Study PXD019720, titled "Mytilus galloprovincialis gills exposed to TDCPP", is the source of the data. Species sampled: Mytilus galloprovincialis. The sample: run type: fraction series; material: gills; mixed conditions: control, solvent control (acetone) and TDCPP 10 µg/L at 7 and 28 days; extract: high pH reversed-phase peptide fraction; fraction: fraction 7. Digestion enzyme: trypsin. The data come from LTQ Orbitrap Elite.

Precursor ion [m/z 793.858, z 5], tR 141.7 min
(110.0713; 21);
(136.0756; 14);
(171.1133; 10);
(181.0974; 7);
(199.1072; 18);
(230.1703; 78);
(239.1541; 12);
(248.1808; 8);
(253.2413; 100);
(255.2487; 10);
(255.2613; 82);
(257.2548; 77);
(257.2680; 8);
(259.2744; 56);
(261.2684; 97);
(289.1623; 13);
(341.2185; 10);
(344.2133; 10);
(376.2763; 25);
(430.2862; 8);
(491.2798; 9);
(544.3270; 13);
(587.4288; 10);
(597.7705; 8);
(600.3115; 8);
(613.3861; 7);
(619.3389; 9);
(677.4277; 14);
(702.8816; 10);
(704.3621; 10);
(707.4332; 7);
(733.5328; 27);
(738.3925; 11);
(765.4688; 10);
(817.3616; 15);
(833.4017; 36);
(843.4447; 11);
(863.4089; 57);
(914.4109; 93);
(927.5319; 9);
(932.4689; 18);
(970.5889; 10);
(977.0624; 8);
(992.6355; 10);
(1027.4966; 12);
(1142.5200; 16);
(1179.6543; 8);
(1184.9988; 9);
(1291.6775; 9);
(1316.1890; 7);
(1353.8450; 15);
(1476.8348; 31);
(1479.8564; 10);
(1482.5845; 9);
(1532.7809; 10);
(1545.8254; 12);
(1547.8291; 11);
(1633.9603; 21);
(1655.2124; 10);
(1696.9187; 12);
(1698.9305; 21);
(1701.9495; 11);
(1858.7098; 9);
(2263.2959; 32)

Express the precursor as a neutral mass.
The calculation (m/z − 1.00728) × 5 returns 3964.254 Da.

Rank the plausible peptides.
1. [TMT6plex]-GGFAGEDK[TMT6plex]PSAIIPTIVGYPK[TMT6plex]DESDK[TMT6plex]K[TMT6plex] - high

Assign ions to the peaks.
376.28 -> y1; 733.53 -> y2; 1179.65 -> y6; 1633.96 -> y8; 927.53 -> y10 2+; 977.06 -> y11 2+; 344.21 -> b2; 491.28 -> b3; 619.34 -> b5; 863.41 -> b7; 702.88 -> b10 2+; 738.39 -> b11 2+; 1701.95 -> b13; 136.08 -> Y immonium; 230.17 -> tag ion

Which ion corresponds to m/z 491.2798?
The m/z 491.2798 peak is b3, meaning the first 3 residues (GGF), charge 1+.